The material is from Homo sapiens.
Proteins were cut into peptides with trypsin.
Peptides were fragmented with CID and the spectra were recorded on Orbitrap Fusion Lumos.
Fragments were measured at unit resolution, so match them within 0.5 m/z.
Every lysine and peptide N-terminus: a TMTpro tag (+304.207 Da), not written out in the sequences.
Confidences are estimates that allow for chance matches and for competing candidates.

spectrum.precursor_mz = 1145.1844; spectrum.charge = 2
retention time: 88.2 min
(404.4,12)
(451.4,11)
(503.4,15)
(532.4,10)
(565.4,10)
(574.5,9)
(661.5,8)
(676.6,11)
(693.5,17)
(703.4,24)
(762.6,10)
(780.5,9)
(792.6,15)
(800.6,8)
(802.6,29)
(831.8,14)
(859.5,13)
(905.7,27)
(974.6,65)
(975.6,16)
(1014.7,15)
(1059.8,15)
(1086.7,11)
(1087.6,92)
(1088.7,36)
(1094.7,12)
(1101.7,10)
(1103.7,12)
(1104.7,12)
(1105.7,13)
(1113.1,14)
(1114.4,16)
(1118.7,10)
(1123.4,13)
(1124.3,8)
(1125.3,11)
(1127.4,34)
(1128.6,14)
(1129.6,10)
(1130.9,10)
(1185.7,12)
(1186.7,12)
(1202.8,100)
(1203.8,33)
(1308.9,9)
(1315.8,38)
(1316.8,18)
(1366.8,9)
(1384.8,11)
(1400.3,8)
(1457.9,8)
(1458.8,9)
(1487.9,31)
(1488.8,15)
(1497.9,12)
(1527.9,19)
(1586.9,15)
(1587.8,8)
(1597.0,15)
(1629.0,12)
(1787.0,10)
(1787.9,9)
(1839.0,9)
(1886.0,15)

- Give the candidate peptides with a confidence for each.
  * VVAEVGDIPTVLVQNK	secure, 99%

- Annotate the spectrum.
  {"404.4": "b1", "451.4": "y1", "503.4": "b2", "565.4": "y2", "574.5": "b3", "693.5": "y3", "703.4": "b4", "792.6": "y4", "802.6": "b5", "859.5": "b6", "905.7": "y5", "974.6": "b7", "975.6": "b7 13C", "1087.6": "b8", "1088.7": "b8 13C", "1105.7": "y7", "1202.8": "y8", "1203.8": "y8 13C", "1315.8": "y9", "1316.8": "y9 13C", "1366.8": "b11-H2O", "1384.8": "b11", "1487.9": "y11", "1488.8": "y11 13C", "1497.9": "b12", "1586.9": "y12", "1587.8": "y12 13C", "1597.0": "b13", "1787.0": "y14", "1787.9": "y14 13C", "1839.0": "b15", "1886.0": "y15"}

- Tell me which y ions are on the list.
  y1, y2, y3, y4, y5, y7, y8, y9, y11, y12, y14 and y15.

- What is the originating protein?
  Ras-related protein Rab-23 (RAB23, Q9ULC3), residues 107 to 122.

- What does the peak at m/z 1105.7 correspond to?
  It is y7 at m/z 1105.7: the last 7 residues (TVLVQNK), charge 1+.